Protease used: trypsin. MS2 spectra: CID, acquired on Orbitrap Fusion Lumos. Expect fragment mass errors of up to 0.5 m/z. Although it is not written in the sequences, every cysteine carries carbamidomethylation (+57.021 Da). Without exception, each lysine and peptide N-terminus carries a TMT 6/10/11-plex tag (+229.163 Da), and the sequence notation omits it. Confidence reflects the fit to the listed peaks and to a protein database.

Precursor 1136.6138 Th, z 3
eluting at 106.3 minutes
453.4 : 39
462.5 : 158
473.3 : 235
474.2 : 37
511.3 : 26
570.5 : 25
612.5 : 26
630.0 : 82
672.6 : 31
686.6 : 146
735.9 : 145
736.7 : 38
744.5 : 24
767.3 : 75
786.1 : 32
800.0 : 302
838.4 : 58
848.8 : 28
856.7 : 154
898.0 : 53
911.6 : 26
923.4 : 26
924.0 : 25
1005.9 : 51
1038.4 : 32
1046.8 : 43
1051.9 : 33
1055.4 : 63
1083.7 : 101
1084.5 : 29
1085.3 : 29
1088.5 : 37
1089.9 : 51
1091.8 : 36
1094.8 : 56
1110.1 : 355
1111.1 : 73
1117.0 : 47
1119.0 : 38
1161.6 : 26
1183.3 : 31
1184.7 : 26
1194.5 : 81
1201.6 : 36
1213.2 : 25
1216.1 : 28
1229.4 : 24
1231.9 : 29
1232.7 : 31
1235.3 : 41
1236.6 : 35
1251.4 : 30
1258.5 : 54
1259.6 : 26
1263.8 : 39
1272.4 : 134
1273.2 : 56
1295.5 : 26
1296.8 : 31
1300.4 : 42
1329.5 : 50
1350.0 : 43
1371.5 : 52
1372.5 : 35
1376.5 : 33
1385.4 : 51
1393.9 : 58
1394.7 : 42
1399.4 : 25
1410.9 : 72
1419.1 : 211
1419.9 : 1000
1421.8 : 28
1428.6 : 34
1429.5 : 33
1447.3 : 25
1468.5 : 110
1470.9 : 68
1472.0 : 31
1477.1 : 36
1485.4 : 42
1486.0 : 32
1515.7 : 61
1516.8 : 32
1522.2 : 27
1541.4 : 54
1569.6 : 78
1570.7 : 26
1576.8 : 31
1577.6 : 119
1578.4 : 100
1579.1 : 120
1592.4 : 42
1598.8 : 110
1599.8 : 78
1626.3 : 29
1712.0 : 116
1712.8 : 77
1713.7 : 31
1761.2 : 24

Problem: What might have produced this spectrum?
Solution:
#1 LIRPEYAWIVQPVSGAVYDRPGAS(+79.97)PK (confidence 99%)

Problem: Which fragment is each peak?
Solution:
- 800.0: b11^2
- 473.3: y2
- 1419.1: b24-H3PO4^2
- 462.5: y7-H3PO4^2
- 856.7: y15-H3PO4^2 or y14^2
- 686.6: b9^2 or y11-H3PO4^2
- 735.9: b10^2 or y11^2
- 1272.4: b20^2
- 1712.0: y15-H3PO4
- 1468.5: b24^2
- 1598.8: b11
- 630.0: b8^2
- 1194.5: b19^2
- 1599.8: b11 13C
- 767.3: y6-H3PO4
- 1470.9: b10
- 838.4: b5
- 474.2: y2 13C
- 1201.6: y9-H3PO4
- 1038.4: y8-H3PO4
- 1472.0: b10 13C
- 612.5: b3